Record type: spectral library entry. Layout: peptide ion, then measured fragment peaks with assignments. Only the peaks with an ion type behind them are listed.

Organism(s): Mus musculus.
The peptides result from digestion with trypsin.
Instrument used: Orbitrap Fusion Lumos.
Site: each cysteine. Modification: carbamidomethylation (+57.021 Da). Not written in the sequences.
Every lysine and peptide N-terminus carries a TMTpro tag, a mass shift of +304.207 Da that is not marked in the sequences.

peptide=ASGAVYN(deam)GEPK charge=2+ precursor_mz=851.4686
[136.08:0.041] [Imm-Y]
[216.10:0.037] [int SGA]
[305.21:0.275] [cleaved tag]
[315.17:0.022] [int SGAV]
[348.26:0.139] [a1]
[376.25:0.358] [b1]
[435.29:0.038] [a2]
[451.32:0.144] [y1]
[463.28:0.137] [b2]
[492.31:0.025] [a3]
[502.29:0.026] [b3-H2O]
[520.30:0.203] [b3]
[548.37:1.000] [y2]
[563.35:0.206] [a4]
[591.34:0.631] [b4]
[659.40:0.041] [y3-H2O]
[662.41:0.118] [a5]
[677.42:0.029] [y3]
[690.41:0.407] [b5]
[716.42:0.031] [y4-H2O]
[734.43:0.401] [y4]
[825.48:0.049] [a6]
[831.45:0.021] [y5-H2O]
[832.44:0.024] [y5-NH3]
[849.46:0.181] [y5]
[853.47:0.163] [b6]
[968.50:0.248] [b7]
[1012.53:0.096] [y6]
[1025.52:0.060] [b8]
[1111.59:0.022] [y7]
[1126.57:0.059] [a9]
[1154.56:0.107] [b9]
[1326.68:0.020] [y10]
Estimated confidence: confident, 99%

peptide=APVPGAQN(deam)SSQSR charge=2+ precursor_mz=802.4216
[155.08:0.062] [int PG]
[158.09:0.071] [y1-NH3]
[169.13:0.070] [int PV-CO]
[175.12:0.184] [y1]
[197.13:0.049] [int PV]
[216.10:0.040] [int SQ]
[226.12:0.085] [int PGA]
[244.09:0.039] [int QN(deam)]
[245.12:0.040] [y2-NH3]
[262.15:0.056] [y2]
[305.21:0.311] [cleaved tag]
[348.26:0.524] [a1]
[354.18:0.204] [int PGAQ]
[376.25:0.877] [b1]
[469.20:0.244] [int PGAQN(deam)]
[473.30:0.122] [b2]
[477.24:0.056] [y4]
[516.74:0.066] [y10++]
[544.38:0.163] [a3]
[546.26:0.092] [y5-H2O]
[556.24:0.054] [int PGAQN(deam)S]
[564.27:1.000] [y5]
[572.37:0.400] [b3]
[662.27:0.057] [y6-NH3]
[679.30:0.097] [y6]
[807.36:0.047] [y7]
[878.39:0.053] [y8]
[935.41:0.106] [y9]
[1014.46:0.047] [y10-H2O]
[1015.44:0.238] [y10-NH3]
[1032.47:0.736] [y10]
[1131.54:0.050] [y11]
[1210.58:0.053] [y12-H2O]
[1211.56:0.050] [y12-NH3]
[1228.59:0.920] [y12]
Estimated confidence: confident, 99%